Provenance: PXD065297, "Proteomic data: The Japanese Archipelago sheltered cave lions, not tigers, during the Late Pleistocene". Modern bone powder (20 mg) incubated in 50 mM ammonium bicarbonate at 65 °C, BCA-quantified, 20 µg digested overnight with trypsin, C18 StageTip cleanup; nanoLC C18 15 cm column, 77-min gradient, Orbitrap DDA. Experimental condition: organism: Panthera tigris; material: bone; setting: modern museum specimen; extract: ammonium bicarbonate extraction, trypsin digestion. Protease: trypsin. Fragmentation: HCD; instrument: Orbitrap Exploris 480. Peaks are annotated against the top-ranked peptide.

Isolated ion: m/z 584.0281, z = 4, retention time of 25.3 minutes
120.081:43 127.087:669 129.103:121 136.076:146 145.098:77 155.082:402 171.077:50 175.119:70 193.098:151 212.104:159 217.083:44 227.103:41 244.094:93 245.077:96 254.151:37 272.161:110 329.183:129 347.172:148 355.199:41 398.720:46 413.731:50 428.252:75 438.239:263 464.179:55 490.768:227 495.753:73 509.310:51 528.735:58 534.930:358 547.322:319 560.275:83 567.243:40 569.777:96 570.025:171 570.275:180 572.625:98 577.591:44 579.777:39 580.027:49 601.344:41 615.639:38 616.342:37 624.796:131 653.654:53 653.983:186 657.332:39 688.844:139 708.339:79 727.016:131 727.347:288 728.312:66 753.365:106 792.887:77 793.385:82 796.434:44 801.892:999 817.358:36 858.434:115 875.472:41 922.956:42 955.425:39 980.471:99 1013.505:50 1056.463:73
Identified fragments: {"175.119": "y(1)", "547.322": "y(5)", "875.472": "y(8)", "438.239": "y(8)^2+", "495.753": "y(9)^2+", "560.275": "y(10)^2+", "624.796": "y(11)^2+", "688.844": "y(12)^2+", "753.365": "y(13)^2+", "801.892": "y(14)^2+", "534.930": "y(14)^3+", "858.434": "y(15)^2+", "572.625": "y(15)^3+", "922.956": "y(16)^2+", "615.639": "y(16)^3+", "653.654": "y(17)^3+", "727.016": "y(19)^3+", "569.777": "y(20)^4+", "155.082": "b(2)", "212.104": "b(3)", "792.887": "y(14)-H2O^2+", "793.385": "y(14)-NH3^2+", "127.087": "a(2)", "579.777": "prec-NH3^4+", "217.083": "internal-N(deam)T", "227.103": "internal-PE", "244.094": "internal-NE", "245.077": "internal-EN(deam)", "254.151": "internal-TIG-H2O", "272.161": "internal-TIG", "355.199": "internal-PEK", "464.179": "internal-GYNE", "728.312": "internal-PEKEEN(deam)", "136.076": "immonium Y", "570.025": "y(20)^4+ M+1", "570.275": "y(20)^4+ M+2", "580.027": "prec-NH3^4+ M+1", "727.347": "y(19)^3+ M+1"}
Sequences that fit:
#1 GPGYNEIPEKEEN(deam)GRN(deam)TIGTR, 90%
Calculated monoisotopic mass: 2332.0931 Da
Mass error: -4.2 ppm
Share of listed intensity explained: 75%